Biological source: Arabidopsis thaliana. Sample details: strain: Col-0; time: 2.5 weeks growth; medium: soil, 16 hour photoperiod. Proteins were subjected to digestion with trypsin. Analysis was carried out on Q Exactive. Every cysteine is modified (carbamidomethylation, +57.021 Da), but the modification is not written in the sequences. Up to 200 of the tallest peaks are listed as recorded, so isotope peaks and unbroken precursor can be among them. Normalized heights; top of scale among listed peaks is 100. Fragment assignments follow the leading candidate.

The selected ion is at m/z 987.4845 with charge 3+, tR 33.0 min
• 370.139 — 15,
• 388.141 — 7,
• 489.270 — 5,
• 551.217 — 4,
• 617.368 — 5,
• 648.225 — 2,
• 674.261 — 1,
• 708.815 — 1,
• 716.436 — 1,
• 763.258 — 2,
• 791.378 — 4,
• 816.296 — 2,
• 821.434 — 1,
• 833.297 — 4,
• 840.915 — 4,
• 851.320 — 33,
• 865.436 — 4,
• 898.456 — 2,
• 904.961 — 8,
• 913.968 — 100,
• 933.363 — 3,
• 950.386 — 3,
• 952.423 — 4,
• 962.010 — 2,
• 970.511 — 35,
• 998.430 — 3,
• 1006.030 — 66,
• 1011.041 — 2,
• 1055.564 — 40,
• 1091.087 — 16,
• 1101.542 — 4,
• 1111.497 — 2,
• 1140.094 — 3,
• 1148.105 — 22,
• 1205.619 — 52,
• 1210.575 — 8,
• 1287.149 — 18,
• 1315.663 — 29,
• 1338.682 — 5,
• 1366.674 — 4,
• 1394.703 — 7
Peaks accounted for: 489.270 y4; 617.368 y5; 716.436 y6; 865.436 y16^2; 913.968 y17^2; 970.511 y18^2; 1006.030 y19^2; 1055.564 y20^2; 1091.087 y21^2; 1148.105 y22^2; 1205.619 y23^2; 1287.149 y24^2; 1315.663 y25^2; 551.217 b6; 851.320 b9; 950.386 b10; 904.961 y17-H2O^2; 370.139 b5-H2O; 648.225 b7-H2O; 763.258 b8-NH3; 933.363 b10-NH3
Possible peptides:
- GGS[Formyl]TGYDNAVALPAGGRGDEEELVKENVK [20%]
- [Formyl]-GGSTGYDNAVALPAGGRGDEEELVKENVK [10%]
- GGST[Formyl]GYDNAVALPAGGRGDEEELVKENVK [10%]
Too few site-determining ions to place the modification firmly.